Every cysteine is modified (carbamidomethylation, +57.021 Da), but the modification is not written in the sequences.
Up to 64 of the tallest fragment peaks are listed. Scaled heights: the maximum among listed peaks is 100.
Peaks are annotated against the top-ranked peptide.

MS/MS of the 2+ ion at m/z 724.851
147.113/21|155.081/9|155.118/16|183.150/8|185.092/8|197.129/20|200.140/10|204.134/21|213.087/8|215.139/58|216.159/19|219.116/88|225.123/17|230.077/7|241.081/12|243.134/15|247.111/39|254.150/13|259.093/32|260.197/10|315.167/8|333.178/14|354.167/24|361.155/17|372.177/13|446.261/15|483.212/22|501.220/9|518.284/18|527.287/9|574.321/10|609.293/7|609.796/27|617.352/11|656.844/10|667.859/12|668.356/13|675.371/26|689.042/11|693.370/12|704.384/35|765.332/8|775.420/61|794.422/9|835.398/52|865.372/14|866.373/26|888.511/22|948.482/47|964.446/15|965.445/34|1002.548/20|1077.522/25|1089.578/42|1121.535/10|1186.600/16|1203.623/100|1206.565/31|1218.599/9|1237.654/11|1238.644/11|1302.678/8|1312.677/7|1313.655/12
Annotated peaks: 215.139 [a(2)]; 835.398 [y(7)]; 948.482 [y(8)]; 1206.565 [y(10)]; 675.371 [y(6)]; 1077.522 [y(9)]; 354.167 [b(3)-H2O]; 483.212 [b(4)-H2O]; 204.134 [y(2)]; 147.113 [y(1)]; 225.123 [b(2)-H2O]; 243.134 [b(2)]; 446.261 [y(4)]; 333.178 [y(3)]; 372.177 [b(3)]; 574.321 [y(5)]; 501.220 [b(4)]; 315.167 [y(3)-H2O]
Candidates, best first:
- EIEELCTQLEGK (0.99)
PTMs: only the fixed ones
Monoisotopic mass: 1447.6865 Da
Explained intensity: 32%
Protein's organism: Bos taurus
Precursor neutral mass: 1447.687 Da

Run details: Species sampled: Bos taurus. Enzyme: trypsin. The instrument in this experiment was Q Exactive; ions were fragmented by HCD.